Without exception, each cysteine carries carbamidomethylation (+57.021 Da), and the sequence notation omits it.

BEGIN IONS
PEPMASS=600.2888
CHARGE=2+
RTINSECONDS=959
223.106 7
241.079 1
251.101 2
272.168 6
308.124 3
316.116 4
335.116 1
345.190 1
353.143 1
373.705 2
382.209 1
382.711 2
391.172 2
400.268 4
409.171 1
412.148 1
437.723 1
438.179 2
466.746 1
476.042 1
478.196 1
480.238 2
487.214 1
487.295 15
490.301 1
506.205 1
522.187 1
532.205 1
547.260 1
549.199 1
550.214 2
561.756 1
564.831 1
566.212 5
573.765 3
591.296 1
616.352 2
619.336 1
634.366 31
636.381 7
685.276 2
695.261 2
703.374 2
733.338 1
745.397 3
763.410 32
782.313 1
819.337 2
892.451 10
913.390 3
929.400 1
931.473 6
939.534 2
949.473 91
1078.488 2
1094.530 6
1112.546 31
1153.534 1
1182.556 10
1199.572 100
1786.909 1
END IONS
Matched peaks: 223.106 = a2, 251.101 = b2, 272.168 = y2, 308.124 = b3, 316.116 = int GEE, 382.209 = y6++, 400.268 = y3, 437.723 = y7-H2O++, 487.295 = y4, 566.212 = b5, 616.352 = y5-H2O, 634.366 = y5, 695.261 = b6-H2O, 745.397 = y6-H2O, 763.410 = y6, 782.313 = b7-H2O, 892.451 = y7, 931.473 = y8-H2O, 949.473 = y8, 1094.530 = y9-H2O, 1112.546 = y9, 1199.572 = prec
Candidate: SYGEEFSKPR - firm, 99%
Theoretical neutral mass: 1198.5619 Da
Error: +1.0 ppm
Intensity explained: 83%
Taxon: Flavobacterium johnsoniae
Measured neutral mass: 1198.563 Da

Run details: Species: Flavobacterium johnsoniae. The peptides result from digestion with trypsin. Data were collected on timsTOF Pro.